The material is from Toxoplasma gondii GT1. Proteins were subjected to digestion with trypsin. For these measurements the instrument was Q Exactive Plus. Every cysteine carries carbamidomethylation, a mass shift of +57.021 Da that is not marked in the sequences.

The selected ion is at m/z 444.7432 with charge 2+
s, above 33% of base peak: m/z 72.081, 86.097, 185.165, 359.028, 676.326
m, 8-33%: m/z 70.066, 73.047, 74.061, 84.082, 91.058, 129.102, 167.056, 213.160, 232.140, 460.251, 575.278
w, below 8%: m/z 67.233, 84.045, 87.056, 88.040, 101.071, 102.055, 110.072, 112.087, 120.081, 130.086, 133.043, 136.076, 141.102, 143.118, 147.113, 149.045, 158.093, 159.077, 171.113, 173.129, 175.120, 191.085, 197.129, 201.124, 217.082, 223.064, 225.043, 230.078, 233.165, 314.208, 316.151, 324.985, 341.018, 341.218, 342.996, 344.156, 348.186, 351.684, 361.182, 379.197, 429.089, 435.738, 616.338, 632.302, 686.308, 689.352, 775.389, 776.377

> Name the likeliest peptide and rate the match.
LVTDVEGR
Confidence in the match: near certain, 99%

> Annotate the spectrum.
y1 +R 175.120
y2 +G 232.140
y3 +E 361.182
y4 +V 460.251
y5 +D 575.278
y6 +T 676.326
y7 +V 775.389
b2 +LV 213.160
b3 +T 314.208
y1-NH3 158.093
y3-NH3 344.156
y7-H2O(2+) 379.197
a2 185.165
prec-H2O(2+) 435.738
internal VT-CO 173.129
internal VT 201.124
internal TD 217.082
internal VTD 316.151
Imm-V 72.081
Imm-T 74.061
Imm-E-H2O 84.045
Imm-L/I 86.097
Imm-D 88.040
Imm-E 102.055
Imm-R-NH3 112.087